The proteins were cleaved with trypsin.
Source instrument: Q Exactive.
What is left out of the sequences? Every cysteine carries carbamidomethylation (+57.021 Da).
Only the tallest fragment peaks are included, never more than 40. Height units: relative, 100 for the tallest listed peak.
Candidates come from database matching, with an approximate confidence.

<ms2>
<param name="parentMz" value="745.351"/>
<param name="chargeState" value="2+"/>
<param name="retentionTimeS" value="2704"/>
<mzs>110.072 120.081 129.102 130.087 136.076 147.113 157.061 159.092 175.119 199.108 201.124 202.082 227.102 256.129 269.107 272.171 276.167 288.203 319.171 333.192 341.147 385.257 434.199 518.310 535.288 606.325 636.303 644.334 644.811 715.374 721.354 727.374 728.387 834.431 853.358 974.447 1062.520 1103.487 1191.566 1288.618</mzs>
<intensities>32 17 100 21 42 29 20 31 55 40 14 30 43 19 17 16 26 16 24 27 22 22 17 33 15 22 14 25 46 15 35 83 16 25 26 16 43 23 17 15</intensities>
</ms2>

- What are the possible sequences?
  SNPENNLDATTWK
Certainty: secure
Other contenders: none in contention

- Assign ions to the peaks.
  147.113 -> y1 +K; 333.192 -> y2 +W; 535.288 -> y4 +TT; 606.325 -> y5 +A; 721.354 -> y6 +D; 834.431 -> y7 +L; 1062.520 -> y9 +NN; 1191.566 -> y10 +E; 1288.618 -> y11 +P; 644.811 -> y11^2; 202.082 -> b2 +SN; 129.102 -> y1-18; 130.087 -> y1-17; 636.303 -> y11-17^2; 341.147 -> NPE internal; 159.092 -> immonium W